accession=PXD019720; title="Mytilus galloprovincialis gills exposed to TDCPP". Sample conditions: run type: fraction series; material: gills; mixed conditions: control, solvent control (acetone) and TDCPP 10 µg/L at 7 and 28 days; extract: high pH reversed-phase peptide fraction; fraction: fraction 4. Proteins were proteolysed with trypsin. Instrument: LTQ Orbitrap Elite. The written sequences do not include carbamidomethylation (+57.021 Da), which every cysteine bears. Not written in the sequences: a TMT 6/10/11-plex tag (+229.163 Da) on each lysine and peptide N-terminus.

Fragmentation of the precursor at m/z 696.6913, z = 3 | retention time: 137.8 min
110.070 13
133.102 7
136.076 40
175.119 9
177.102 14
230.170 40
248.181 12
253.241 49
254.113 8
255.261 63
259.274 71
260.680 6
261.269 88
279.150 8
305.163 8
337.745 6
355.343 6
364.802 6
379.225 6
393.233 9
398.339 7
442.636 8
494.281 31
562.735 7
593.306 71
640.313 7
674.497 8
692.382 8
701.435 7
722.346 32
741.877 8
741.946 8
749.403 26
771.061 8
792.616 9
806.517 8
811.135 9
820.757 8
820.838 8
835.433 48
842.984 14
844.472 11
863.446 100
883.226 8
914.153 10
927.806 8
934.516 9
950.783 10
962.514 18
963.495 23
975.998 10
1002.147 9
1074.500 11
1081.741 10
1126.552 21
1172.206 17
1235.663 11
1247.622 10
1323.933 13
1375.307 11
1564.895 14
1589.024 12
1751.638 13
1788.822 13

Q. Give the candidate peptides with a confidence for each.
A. YTPTGNVYQIEPSSFR
Certainty: almost certain, 99%
Also possible: n/a

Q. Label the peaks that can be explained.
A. 175.119 -> y1 +R; 593.306 -> y5; 722.346 -> y6 +E; 835.433 -> y7 +I; 963.495 -> y8 +Q; 1126.552 -> y9 +Y; 393.233 -> b1 +Y; 494.281 -> b2 +T; 692.382 -> b4 +PT; 749.403 -> b5 +G; 863.446 -> b6 +N; 962.514 -> b7 +V; 305.163 -> y2-17; 934.516 -> a7; 136.076 -> immonium Y; 230.170 -> tag ion